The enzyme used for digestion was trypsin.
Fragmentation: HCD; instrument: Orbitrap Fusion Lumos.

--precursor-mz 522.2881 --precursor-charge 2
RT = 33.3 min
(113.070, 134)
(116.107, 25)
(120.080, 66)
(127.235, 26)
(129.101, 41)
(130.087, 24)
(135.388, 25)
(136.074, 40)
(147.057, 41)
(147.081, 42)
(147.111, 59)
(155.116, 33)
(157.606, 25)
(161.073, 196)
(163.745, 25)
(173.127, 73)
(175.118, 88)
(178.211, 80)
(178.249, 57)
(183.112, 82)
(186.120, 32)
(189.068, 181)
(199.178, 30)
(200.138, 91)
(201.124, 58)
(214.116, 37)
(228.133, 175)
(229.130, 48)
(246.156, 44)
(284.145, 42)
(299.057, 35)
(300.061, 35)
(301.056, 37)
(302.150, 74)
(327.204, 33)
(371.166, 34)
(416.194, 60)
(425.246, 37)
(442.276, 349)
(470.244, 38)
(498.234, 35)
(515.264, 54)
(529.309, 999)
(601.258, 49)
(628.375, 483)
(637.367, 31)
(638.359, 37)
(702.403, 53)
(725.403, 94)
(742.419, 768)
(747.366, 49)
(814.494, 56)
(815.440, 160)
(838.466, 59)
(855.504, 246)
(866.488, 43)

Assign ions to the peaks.
175.118 (y1+); 442.276 (y4+); 529.309 (y5+); 628.375 (y6+); 742.419 (y7+); 855.504 (y8+); 189.068 (b2+); 302.150 (b3+); 416.194 (b4+); 515.264 (b5+); 425.246 (y4-NH3+); 838.466 (y8-NH3+); 284.145 (b3-H2O+); 498.234 (b5-NH3+); 161.073 (a2+); 200.138 (int(LN-CO)); 214.116 (int(NV)); 228.133 (int(LN)); 327.204 (int(LNV))

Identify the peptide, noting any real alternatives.
GMLNVSPIGR (0.99)

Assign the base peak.
m/z 529.309 corresponds to y5+, i.e. the last 5 residues (SPIGR), charge 1+.